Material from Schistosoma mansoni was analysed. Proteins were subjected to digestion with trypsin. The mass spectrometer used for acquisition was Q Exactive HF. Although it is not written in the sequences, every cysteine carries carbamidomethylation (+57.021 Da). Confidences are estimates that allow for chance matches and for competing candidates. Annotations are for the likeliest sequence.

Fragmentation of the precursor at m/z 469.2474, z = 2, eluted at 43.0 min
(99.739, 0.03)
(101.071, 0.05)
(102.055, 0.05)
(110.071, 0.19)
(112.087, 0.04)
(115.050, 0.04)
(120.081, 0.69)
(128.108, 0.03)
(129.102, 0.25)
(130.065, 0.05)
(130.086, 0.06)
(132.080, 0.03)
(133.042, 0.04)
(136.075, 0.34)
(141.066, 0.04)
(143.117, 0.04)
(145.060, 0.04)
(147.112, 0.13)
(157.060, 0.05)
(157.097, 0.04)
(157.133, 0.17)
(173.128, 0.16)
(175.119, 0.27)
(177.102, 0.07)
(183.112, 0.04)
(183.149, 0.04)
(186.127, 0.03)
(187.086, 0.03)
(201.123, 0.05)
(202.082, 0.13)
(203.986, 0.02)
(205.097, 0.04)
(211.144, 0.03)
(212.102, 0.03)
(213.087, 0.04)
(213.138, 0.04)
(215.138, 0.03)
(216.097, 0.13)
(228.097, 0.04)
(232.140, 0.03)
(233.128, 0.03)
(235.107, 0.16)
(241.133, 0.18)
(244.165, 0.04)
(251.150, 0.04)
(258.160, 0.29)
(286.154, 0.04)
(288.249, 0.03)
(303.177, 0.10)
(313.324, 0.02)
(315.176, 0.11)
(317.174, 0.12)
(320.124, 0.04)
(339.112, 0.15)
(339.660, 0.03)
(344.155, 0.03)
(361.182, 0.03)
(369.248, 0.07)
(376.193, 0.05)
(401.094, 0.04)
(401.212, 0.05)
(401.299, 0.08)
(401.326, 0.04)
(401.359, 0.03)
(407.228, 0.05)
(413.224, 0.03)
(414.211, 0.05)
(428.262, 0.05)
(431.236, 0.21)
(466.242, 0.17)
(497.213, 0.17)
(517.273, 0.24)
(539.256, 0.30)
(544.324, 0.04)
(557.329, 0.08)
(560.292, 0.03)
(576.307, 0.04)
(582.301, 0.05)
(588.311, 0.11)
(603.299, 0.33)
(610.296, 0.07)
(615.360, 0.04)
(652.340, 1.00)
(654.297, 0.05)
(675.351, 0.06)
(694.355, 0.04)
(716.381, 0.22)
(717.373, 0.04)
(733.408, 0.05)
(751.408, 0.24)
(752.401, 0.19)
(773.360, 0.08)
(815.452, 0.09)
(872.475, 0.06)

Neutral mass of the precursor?
That works out to 936.480 Da: (m/z − 1.00728) × 2.

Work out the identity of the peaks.
y1 +R = 175.119; y3 +SN = 376.193; y4 +Y = 539.256; y5 +I = 652.340; y6 +V = 751.408; b2 +WV = 286.154; a2 = 258.160; immonium R-NH3 = 112.087; immonium Y = 136.075

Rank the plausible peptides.
- WVIYSNR | near certain, 98%
Another precursor seems to contribute: SNADFGVIHYAGR/3 at m/z 469.56, with b2 = 202.082; y2 = 232.140; y3 = 303.177; y4 = 466.242; y5 = 603.299; y6 = 716.381; y7 = 815.452; y8 = 872.475